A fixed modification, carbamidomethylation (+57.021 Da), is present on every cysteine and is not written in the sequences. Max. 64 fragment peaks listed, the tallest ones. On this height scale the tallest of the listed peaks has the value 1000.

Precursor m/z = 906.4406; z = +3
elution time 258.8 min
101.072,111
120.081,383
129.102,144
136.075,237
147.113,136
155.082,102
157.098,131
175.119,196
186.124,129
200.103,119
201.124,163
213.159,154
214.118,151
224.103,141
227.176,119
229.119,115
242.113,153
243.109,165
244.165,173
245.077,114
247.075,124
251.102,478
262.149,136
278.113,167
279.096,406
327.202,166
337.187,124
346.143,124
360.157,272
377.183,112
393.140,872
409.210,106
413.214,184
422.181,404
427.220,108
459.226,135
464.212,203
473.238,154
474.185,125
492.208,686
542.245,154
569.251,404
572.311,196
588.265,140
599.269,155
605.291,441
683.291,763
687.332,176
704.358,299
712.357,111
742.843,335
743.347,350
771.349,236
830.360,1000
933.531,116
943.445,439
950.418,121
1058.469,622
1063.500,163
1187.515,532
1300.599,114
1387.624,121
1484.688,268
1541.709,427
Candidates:
#1 DYNVLVMDLLGPSLEDLFNFCSR (prob. 0.99)
Modifications: only the fixed ones; Matched intensity: 87%; Bonds covered: 20 of 22; Protein match: Casein kinase I isoform alpha (CSNK1A1, P48729); Protein positions: 84-106; Taxon: Homo sapiens; Observed mass: 2716.300 Da; Order taken from the database: D1-Y2, M7-D8
Fragment matches: immonium F 120.081 | immonium Y 136.075 | internal-GP 155.082 | y1 175.119 | internal-NV-CO 186.124 | internal-SL 201.124 | internal-VL 213.159 | internal-NV 214.118 | internal-GPS-H2O 224.103 | internal-LL 227.176 | internal-DL 229.119 | internal-GPS 242.113 | internal-ED 245.077 | internal-MD 247.075 | a2 251.102 | y2 262.149 | internal-YN 278.113 | b2 279.096 | internal-NVL 327.202 | internal-VMD 346.143 | internal-MDL 360.157 | internal-YNV 377.183 | b3 393.140 | y3 422.181 | internal-PSLE 427.220 | internal-LVMD 459.226 | a4 464.212 | internal-MDLL 473.238 | b4 492.208 | internal-PSLED 542.245 | y4 569.251 | b5-NH3 588.265 | b5 605.291 | y5 683.291 | b6-NH3 687.332 | b6 704.358 | y12 2+ 742.843 | y12 2+ isotope 743.347 | y13 2+ 771.349 | y6 830.360 | y7 943.445 | b8 950.418 | y8 1058.469 | b9 1063.500 | y9 1187.515 | y10 1300.599 | y11 1387.624 | y12 1484.688 | y13 1541.709

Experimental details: The sample is from Homo sapiens. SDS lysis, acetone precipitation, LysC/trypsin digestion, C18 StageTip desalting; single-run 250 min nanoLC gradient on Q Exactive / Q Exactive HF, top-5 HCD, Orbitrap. Protease used: trypsin. The data were collected using HCD fragmentation.